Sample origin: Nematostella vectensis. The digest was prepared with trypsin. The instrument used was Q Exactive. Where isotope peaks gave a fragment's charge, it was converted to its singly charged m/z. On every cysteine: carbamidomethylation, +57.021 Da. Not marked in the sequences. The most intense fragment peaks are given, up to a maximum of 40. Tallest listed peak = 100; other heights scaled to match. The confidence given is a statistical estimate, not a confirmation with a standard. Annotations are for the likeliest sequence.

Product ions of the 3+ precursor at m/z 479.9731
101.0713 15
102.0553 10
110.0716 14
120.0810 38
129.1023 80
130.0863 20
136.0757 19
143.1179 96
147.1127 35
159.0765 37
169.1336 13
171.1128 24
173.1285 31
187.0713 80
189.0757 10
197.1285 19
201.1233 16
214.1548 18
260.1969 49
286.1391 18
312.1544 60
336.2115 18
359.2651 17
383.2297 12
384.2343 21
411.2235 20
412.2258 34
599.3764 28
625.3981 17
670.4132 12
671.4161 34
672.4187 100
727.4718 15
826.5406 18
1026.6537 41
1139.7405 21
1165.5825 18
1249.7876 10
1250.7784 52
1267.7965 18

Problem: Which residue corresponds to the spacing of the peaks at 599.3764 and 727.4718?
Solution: Observed difference: 128.0954. Matching residue: lysine (K). Residue mass: 128.0950.

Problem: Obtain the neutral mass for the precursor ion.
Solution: M = (m/z − 1.00728) × 3 = 1436.897 Da.

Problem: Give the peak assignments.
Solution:
mz,ion
101.0713,imm Q
102.0553,imm E
129.1023,y1-H2O
130.0863,y1-NH3
143.1179,a2
147.1127,y1
171.1128,b2
260.1969,y2
599.3764,y5
625.3981,y11-H2O^2
727.4718,y6
826.5406,y7
1026.6537,y9
1139.7405,y10
1249.7876,y11-H2O
1250.7784,y11-NH3
1267.7965,y11

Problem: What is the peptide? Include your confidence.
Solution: AVQLSIVKPEILK
Assignment confidence: almost certain

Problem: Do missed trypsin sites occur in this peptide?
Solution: No.

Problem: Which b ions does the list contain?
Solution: b2.